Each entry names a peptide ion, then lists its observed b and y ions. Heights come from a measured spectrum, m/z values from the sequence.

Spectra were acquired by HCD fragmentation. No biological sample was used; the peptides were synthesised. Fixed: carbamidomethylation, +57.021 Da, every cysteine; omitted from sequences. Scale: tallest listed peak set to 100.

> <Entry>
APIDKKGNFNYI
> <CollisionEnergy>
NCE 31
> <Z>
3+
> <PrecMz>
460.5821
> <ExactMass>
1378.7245
#Peak m/z	I(rel)	ion
132.10	100	y1
169.10	51	b2
282.18	7	b3
295.17	23	y2
397.21	15	b4
486.27	8	b9^2
525.30	4	b5
543.29	71	b10^2
606.32	5	y10^2
624.82	42	b11^2
654.85	5	y11^2
824.46	5	b8
971.53	4	b9
1085.57	3	b10
END

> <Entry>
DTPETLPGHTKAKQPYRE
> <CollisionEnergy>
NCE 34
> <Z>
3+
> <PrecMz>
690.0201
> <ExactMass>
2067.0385
#Peak m/z	I(rel)	ion
148.06	4	y1
217.08	13	b2
282.64	1	y4^2
304.16	2	y2
314.13	1	b3
410.72	1	y6^2
443.18	1	b4
446.24	1	y7^2
467.22	1	y3
510.29	2	y8^2
544.22	1	b5
560.81	5	y9^2
564.28	21	y4
589.30	1	b11^2
629.34	8	y10^2
657.31	1	b6
657.85	7	y11^2
688.86	1	b13^2
692.34	9	y5
706.38	100	y12^2
762.92	12	y13^2
813.44	27	y14^2
820.43	6	y6
877.96	16	y15^2
891.47	10	y7
926.49	16	y16^2
1019.56	5	y8
1120.61	5	y9
1257.67	1	y10
1314.69	1	y11
1411.74	1	y12
END

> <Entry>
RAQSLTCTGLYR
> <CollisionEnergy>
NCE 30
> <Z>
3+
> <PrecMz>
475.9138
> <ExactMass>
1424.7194
#Peak m/z	I(rel)	ion
175.12	17	y1
222.12	3	b4^2
228.15	2	b2
278.66	2	b5^2
305.17	1	y5^2
329.19	34	b6^2
338.18	15	y2
356.20	17	b3
385.19	5	y6^2
409.20	2	b7^2
443.24	100	b4
451.27	15	y3
508.29	70	y4
556.32	67	b5
609.34	77	y5
657.37	32	b6
769.37	56	y6
817.40	6	b7
870.41	34	y7
975.47	2	b9
END

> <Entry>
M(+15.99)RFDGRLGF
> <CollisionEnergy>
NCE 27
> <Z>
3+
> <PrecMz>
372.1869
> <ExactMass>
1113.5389
#Peak m/z	I(rel)	ion
166.09	96	y1
223.11	13	y2
304.14	15	b2
390.18	17	b6^2
475.24	33	b8^2
484.26	16	y8^2
492.29	10	y4
549.31	100	y5
664.34	43	y6
811.41	5	y7
END

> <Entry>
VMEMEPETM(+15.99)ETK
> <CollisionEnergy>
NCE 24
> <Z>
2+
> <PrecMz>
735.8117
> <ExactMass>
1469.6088
#Peak m/z	I(rel)	ion
147.11	2	y1
231.12	25	b2
248.16	2	y2
360.16	33	b3
377.20	2	y3
426.19	9	y7^2
490.72	1	y8^2
491.20	9	b4
524.24	2	y4
556.24	1	y9^2
620.24	19	b5
620.76	7	y10^2
625.29	4	y5
686.28	7	y11^2
717.29	1	b6
754.33	2	y6
846.34	1	b7
851.38	100	y7
947.38	1	b8
980.42	23	y8
1094.42	1	b9
1111.46	21	y9
1240.51	24	y10
1324.51	1	b11
1371.55	1	y11
END

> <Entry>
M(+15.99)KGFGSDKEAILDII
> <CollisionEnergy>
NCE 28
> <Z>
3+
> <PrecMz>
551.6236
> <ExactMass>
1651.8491
#Peak m/z	I(rel)	ion
132.10	23	y1
245.19	6	y2
276.14	3	b2
333.16	1	b3
360.21	1	y3
473.30	1	y4
480.23	2	b4
498.73	1	b9^2
534.24	5	b10^2
537.25	1	b5
590.79	21	b11^2
647.33	10	b12^2
704.84	100	b13^2
739.31	1	b7
761.38	15	b14^2
914.56	1	y8
996.45	1	b9
1067.48	1	b10
1180.57	1	b11
1408.68	1	b13
END

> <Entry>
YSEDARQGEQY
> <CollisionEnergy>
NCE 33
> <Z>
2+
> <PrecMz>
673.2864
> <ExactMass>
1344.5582
#Peak m/z	I(rel)	ion
182.08	73	y1
251.10	99	b2
310.14	30	y2
380.15	6	b3
425.69	1	b7^2
439.18	2	y3
454.20	12	b8^2
495.17	14	b4
518.72	14	b9^2
566.21	4	b5
582.75	7	b10^2
591.75	1	y10^2
624.26	5	y5
722.31	35	b6
780.36	34	y6
850.37	17	b7
851.40	90	y7
907.39	20	b8
966.43	72	y8
1036.43	100	b9
1095.47	79	y9
1164.49	32	b10
1182.50	92	y10
END